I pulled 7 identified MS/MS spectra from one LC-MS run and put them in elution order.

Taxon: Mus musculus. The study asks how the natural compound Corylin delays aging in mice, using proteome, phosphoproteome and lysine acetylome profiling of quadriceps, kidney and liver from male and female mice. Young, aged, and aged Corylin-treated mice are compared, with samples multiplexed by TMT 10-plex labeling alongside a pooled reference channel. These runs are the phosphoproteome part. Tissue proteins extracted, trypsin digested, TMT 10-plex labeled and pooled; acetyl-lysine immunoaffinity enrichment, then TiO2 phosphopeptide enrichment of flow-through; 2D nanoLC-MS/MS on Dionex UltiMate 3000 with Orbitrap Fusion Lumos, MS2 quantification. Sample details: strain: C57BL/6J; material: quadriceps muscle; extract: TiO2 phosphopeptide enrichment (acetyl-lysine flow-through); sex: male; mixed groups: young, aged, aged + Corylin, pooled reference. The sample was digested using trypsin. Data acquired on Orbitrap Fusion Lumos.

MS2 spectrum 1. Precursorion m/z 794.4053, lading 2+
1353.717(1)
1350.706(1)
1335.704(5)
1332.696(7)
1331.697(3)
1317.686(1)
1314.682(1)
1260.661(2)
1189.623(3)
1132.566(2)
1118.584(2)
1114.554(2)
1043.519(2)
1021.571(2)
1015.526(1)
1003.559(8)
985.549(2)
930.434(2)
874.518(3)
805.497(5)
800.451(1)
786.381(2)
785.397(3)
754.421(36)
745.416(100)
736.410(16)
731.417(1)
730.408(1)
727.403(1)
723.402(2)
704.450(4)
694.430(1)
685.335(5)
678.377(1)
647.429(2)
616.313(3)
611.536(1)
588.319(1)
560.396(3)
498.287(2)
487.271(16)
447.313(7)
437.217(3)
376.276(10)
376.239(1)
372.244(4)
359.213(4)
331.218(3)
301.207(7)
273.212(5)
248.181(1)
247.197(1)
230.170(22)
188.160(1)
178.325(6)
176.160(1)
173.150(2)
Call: (tmt)-AADES(ph)TGSIAK(tmt)
Estimated confidence: secure
Chemical formula: C58[13C]8H113N14[15N]2O26P
Theoretical neutral mass: 1586.7959 Da
Precursor mass error: +0.1 ppm
Matched intensity: 65%
Bonds covered: 10 of 10
Annotated peaks: tag ion = 230.170, a1 = 273.212, b1 = 301.207, b2 = 372.244, y1 = 376.276, y2 = 447.313, b3 = 487.271, y3 = 560.396, a4 = 588.319, b4 = 616.313, y4 = 647.429, b5-H3PO4 = 685.335, y5 = 704.450, precursor-H3PO4++ = 745.416, precursor-H2O++ = 785.397, b6-H3PO4 = 786.381, y6 = 805.497, y7-H3PO4 = 874.518, b8-H3PO4 = 930.434, y8-H3PO4 = 1003.559, b9-H3PO4 = 1043.519, b10-H3PO4 = 1114.554, y9-H3PO4 = 1118.584, y10-H3PO4 = 1189.623

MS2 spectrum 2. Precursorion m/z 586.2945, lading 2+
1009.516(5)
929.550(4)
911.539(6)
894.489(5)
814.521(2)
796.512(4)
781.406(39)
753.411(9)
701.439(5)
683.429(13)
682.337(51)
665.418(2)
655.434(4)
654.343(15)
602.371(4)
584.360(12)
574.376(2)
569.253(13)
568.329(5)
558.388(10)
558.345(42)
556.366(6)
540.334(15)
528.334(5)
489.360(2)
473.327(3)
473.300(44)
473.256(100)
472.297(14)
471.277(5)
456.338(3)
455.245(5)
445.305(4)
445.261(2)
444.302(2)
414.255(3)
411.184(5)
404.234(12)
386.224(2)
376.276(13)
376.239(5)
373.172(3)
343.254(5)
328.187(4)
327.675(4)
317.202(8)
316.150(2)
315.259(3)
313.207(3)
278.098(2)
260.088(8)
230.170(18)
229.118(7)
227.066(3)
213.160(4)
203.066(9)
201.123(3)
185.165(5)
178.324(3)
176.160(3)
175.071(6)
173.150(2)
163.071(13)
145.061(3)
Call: (tmt)-T(ph)TGIVLDSG
Estimated confidence: probable
Other candidates: (tmt)-TT(ph)GIVLDSG (outside chance)
Localization is not certain.
Chemical formula: C44[13C]4H84N10[15N]O20P
Theoretical neutral mass: 1170.5736 Da
Precursor mass error: +0.7 ppm
Matched intensity: 38%
Bonds covered: 6 of 8
Annotated peaks, taking the likeliest candidate: y2-H2O = 145.061, y2 = 163.071, tag ion = 230.170, y3-H2O = 260.088, y3 = 278.098, int(LDS) = 316.150, int(VLD) = 328.187, y4-H2O = 373.172, b1 = 411.184, b2-H3PO4 = 414.255, b3-H3PO4 = 471.277, b3 = 569.253, b4-H3PO4 = 584.360, a4 = 654.343, b4 = 682.337, b5-H3PO4 = 683.429, a5 = 753.411, b5 = 781.406, b6-H3PO4 = 796.512, b6 = 894.489, b7-H3PO4 = 911.539, b7 = 1009.516

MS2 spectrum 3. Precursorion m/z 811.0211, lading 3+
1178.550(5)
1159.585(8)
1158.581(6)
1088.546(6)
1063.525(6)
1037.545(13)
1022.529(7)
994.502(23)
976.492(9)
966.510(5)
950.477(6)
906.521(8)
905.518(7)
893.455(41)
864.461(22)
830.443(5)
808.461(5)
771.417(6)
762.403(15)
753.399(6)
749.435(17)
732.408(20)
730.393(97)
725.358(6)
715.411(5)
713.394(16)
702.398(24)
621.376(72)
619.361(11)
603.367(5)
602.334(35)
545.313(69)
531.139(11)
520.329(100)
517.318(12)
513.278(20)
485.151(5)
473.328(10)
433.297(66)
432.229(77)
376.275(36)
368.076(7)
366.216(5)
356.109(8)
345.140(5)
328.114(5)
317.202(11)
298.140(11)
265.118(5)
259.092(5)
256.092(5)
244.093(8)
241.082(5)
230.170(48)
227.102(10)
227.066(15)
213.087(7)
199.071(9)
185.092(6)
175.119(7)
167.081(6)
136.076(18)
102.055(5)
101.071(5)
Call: (tmt)-SDIGQYTC(mmts)DC(mmts)GTDQTSGK(tmt) selected as M+2
Estimated confidence: secure
Chemical formula: C91[13C]8H159N23[15N]2O37S4
Theoretical neutral mass: 2428.0421 Da
Matched intensity: 74%
Bonds covered: 14 of 17
Organism: Mus musculus
Annotated peaks: imm(Q) = 101.071, imm(Y) = 136.076, tag ion = 230.170, int(DQ) = 244.093, int(YT) = 265.118, b1 = 317.202, int(TDQ) = 345.140, y5-H2O++ = 366.216, y1 = 376.275, b2 = 432.229, y2 = 433.297, a3 = 517.318, y3 = 520.329, b3 = 545.313, b4 = 602.334, y4-H2O = 603.367, y4 = 621.376, a5 = 702.398, b5 = 730.393, y5-NH3 = 732.408, y5 = 749.435, y6 = 864.461, b6 = 893.455, a7 = 966.510, b7-H2O = 976.492, b7 = 994.502, y8 = 1022.529

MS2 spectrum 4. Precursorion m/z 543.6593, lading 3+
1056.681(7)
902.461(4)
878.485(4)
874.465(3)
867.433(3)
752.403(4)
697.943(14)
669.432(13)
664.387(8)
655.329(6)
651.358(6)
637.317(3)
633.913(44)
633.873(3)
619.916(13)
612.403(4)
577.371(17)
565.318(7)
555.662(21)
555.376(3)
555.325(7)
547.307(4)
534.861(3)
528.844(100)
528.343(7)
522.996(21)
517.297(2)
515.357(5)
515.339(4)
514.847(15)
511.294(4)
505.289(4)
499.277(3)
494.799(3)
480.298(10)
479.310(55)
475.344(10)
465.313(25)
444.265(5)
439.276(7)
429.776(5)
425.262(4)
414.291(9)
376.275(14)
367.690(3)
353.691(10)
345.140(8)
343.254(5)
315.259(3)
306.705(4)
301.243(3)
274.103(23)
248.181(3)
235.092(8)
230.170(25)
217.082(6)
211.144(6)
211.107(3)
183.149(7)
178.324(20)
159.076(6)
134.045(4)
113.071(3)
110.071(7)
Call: (tmt)-VDK(tmt)GVVPLAGTD
Estimated confidence: secure
Chemical formula: C67[13C]8H127N15[15N]2O22
Theoretical neutral mass: 1627.9551 Da
Precursor mass error: +0.6 ppm
Matched intensity: 53%
Bonds covered: 9 of 11
Organism: Mus musculus
Annotated peaks: y1 = 134.045, int(GT) = 159.076, int(PL-CO) = 183.149, int(PL) = 211.144, y2-H2O = 217.082, tag ion = 230.170, y2 = 235.092, y3-H2O = 274.103, a1 = 301.243, y4-H2O = 345.140, b4++ = 429.776, b2 = 444.265, b5++ = 479.310, b6++ = 528.844, b7++ = 577.371, b8++ = 633.913, b9++ = 669.432, b10++ = 697.943, b6 = 1056.681

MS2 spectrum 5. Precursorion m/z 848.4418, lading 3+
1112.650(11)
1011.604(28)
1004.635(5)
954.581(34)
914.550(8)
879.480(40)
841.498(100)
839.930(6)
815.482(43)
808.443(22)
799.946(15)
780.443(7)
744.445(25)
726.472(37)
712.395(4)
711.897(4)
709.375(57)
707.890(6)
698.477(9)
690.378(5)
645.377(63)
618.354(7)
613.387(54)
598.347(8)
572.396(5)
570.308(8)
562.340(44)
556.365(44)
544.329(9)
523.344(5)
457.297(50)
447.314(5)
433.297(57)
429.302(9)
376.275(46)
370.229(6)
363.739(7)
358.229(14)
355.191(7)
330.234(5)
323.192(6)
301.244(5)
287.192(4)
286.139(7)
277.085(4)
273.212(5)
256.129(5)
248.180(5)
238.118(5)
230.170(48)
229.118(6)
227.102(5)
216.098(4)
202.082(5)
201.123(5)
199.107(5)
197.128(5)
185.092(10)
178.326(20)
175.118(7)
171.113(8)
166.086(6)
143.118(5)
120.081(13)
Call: (tmt)-GAVVGIDLGTTNSC(mmts)VAVM(ox)EGK(tmt) selected as M+2
Estimated confidence: probable
Other candidates: (tmt)-GAVVGIDLGTTN(deam)SC(mmts)VAVM(ox)EGK(tmt) selected as M+1 (outside chance)
A deamidated peptide is hard to tell from a heavier isotope of the unmodified one.
Chemical formula: C101[13C]8H187N25[15N]2O35S3
Theoretical neutral mass: 2540.3054 Da
Matched intensity: 82%
Bonds covered: 16 of 20
Organism: Mus musculus
Annotated peaks, taking the likeliest candidate: int(AV-CO) = 143.118, int(AV) = 171.113, int(ID-CO) = 201.123, int(NS) = 202.082, int(TN) = 216.098, int(ID) = 229.118, tag ion = 230.170, int(M(ox)E) = 277.085, int(GID) = 286.139, b1 = 287.192, y4-CH4SO++ = 323.192, a2 = 330.234, y4++ = 355.191, b2 = 358.229, y1 = 376.275, a3 = 429.302, y2 = 433.297, b3 = 457.297, y3-H2O = 544.329, b4 = 556.365, y3 = 562.340, b5 = 613.387, y4-CH4SO = 645.377, a6 = 698.477, y4 = 709.375, b6 = 726.472, y5-CH4SO = 744.445, y5 = 808.443, y6-CH4SO = 815.482, b7 = 841.498, y6 = 879.480, y7-CH4SO = 914.550, b8 = 954.581, b9 = 1011.604, b10 = 1112.650

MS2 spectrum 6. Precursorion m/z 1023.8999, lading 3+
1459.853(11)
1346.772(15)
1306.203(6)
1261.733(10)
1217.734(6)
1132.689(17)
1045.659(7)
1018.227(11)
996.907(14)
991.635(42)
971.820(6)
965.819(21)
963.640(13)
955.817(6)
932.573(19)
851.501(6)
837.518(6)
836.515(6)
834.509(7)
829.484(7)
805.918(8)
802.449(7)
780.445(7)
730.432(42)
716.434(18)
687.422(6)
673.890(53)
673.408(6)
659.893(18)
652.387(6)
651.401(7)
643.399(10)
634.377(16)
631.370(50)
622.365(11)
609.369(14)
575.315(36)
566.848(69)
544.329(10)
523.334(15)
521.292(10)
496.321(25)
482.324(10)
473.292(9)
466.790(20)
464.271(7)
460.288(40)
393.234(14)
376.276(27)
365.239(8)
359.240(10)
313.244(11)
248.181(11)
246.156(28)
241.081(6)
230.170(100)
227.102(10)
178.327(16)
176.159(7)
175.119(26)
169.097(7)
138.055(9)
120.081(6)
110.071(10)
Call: (tmt)-YAGLK(tmt)PEELPTC(mmts)ESLK(tmt)DTIAR selected as M+2
Estimated confidence: secure
Chemical formula: C127[13C]12H230N29[15N]3O40S2
Theoretical neutral mass: 3066.6702 Da
Matched intensity: 72%
Bonds covered: 18 of 20
Organism: Mus musculus
Annotated peaks: y1 = 175.119, int(PE) = 227.102, tag ion = 230.170, y2 = 246.156, y3 = 359.240, a1 = 365.239, b1 = 393.234, y4 = 460.288, b2 = 464.271, y6++ = 466.790, int(K(tmt)D) = 473.292, b5++ = 496.321, b3 = 521.292, y7++ = 523.334, y8++ = 566.848, y5 = 575.315, b7++ = 609.369, y9-H2O++ = 622.365, y9++ = 631.370, b4 = 634.377, int(SLK(tmt)D) = 673.408, b8++ = 673.890, int(ESLK(tmt)) = 687.422, b9++ = 730.432, b11++ = 829.484, y6 = 932.573, a5 = 963.640, b5 = 991.635, y7 = 1045.659, y8 = 1132.689, b7 = 1217.734, y9 = 1261.733, b8 = 1346.772, b9 = 1459.853

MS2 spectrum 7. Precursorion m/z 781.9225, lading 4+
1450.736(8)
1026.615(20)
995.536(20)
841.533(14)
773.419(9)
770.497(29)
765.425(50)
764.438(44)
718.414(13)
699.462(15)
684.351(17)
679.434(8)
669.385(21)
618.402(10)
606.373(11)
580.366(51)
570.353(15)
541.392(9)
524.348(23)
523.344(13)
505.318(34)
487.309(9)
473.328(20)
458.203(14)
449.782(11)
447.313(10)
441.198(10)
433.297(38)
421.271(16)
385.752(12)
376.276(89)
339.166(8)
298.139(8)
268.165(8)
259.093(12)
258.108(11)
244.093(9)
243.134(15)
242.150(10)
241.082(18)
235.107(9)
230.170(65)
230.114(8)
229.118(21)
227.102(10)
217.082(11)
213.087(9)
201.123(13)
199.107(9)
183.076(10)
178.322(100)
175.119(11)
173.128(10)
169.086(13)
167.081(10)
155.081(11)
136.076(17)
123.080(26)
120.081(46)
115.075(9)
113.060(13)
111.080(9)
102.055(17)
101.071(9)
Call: (tmt)-VLVTGAAGQIAY(ph)SLLYSIGN(deam)GSVFGK(tmt)
Estimated confidence: probable
Chemical formula: C135[13C]8H229N30[15N]2O43P
Theoretical neutral mass: 3123.6663 Da
Precursor mass error: -1.7 ppm
Matched intensity: 36%
Bonds covered: 10 of 25
Organism: Mus musculus
Annotated peaks: imm(Q) = 101.071, imm(F) = 120.081, imm(Y) = 136.076, int(TGA) = 230.114, tag ion = 230.170, y1 = 376.276, y2 = 433.297, b3 = 541.392, y3 = 580.366, y4 = 679.434, b5 = 699.462, b6 = 770.497, b7 = 841.533, y8 = 995.536, b9 = 1026.615